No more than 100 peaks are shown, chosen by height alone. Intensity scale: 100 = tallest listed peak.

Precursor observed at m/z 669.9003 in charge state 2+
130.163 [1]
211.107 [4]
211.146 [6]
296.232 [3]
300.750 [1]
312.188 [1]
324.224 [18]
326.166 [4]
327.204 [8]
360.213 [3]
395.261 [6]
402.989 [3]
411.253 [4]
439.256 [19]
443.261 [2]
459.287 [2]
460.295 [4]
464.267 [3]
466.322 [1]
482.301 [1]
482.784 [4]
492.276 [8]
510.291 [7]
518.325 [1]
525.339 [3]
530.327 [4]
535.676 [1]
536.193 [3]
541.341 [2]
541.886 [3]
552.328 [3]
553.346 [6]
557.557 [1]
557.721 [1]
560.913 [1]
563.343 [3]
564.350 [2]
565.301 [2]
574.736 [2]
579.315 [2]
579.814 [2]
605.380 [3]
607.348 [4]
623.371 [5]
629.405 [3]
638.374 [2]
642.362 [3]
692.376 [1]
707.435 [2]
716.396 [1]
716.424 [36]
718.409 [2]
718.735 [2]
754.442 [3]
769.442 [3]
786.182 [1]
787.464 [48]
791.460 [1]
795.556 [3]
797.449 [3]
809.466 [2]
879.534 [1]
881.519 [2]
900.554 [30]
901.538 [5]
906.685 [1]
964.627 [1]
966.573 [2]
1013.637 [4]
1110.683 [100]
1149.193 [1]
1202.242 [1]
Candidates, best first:
1) DLPLLASVAGGVVK (secure, 99%)
Elemental formula: C61H107N15O18
Bonds covered: 8 of 13
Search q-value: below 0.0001
Source protein: tRNA-dihydrouridine synthase (Amuc_1587, B2ULM0)
Taxon: Akkermansia muciniphila
Neutral mass: 1337.786 Da
Stretches of unproven order: D1-L2, G10-K14
Assigned peaks: 459.287 -> y5; 530.327 -> y6; 629.405 -> y7; 716.424 -> y8; 787.464 -> y9; 900.554 -> y10; 1013.637 -> y11; 1110.683 -> y12; 326.166 -> b3; 439.256 -> b4; 552.328 -> b5; 623.371 -> b6; 809.466 -> b8; 769.442 -> y9-18; 211.107 -> b2-18; 791.460 -> b8-18; 324.224 -> int LPL; 395.261 -> int PLLA

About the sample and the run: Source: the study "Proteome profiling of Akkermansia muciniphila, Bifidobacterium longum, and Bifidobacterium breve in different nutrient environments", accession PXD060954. The sample under study is from Akkermansia muciniphila ATCC BAA-835. Recorded for this sample: strain: ATCC BAA-835; treatment: monoculture; medium: BHI base medium; material: cell pellet; time: 24 h. Digestion of the proteins employed trypsin. Which instrument? timsTOF Pro.